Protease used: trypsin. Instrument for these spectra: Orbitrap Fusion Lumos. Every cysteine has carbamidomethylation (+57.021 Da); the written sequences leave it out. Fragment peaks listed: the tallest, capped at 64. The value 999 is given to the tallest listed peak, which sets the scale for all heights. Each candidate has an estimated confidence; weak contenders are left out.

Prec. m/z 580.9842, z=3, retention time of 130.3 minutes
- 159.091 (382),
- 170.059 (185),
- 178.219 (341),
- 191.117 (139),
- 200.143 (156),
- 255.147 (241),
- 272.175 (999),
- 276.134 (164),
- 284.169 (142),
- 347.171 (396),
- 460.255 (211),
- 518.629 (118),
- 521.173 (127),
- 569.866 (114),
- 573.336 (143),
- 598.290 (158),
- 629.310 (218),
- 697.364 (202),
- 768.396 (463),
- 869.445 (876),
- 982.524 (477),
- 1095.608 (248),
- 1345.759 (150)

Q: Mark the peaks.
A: a2+ (272.175); y8+ (869.445); y9+ (982.524); y7+ (768.396); int. AFQ (347.171); imm(W) (159.091); y10+ (1095.608); b5-NH3+ (629.310); int. IAFQ (460.255); y6+ (697.364); int. FQ (276.134); y5+ (598.290); y2+ (284.169)

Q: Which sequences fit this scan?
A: WIAFQILTAVDQAHK (confident)

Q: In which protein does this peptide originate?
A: Phosphoinositide 3-kinase regulatory subunit 4 (PIK3R4, Q99570), residues 127 to 141.